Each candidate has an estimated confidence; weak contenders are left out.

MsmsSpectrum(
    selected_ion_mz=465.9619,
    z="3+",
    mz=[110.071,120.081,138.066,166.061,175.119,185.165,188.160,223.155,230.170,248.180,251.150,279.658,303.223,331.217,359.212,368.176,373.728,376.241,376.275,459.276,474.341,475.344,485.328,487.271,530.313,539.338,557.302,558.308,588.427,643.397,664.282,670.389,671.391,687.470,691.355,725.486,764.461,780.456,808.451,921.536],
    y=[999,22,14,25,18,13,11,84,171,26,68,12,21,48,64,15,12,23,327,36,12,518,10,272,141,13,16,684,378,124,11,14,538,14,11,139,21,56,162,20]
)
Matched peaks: 376.275 y1 +K[+229.1629], 475.344 y2 +V, 588.427 y3 +L, 725.486 y4 +H, 359.212 b1 +[+229.1629]-E, 487.271 b2 +Q, 558.308 b3 +A, 671.391 b4 +I, 808.451 b5 +H, 921.536 b6 +L, 331.217 a1, 459.276 a2, 530.313 a3, 643.397 a4, 780.456 a5, 223.155 internal IH-28, 251.150 internal IH, 110.071 immonium H, 230.170 cleaved tag
Potential peptides:
1. [+229.1629]-EQAIHLVK[+229.1629] (prob. 99%)
Formula: C58[13C]8H112N14[15N]2O16
Explained intensity: 94%
Order not shown by the fragments: none

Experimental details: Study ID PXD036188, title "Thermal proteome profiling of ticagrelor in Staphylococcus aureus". In terms of species, the sample is from Staphylococcus aureus. The proteins were cleaved with trypsin. Measured on Q Exactive.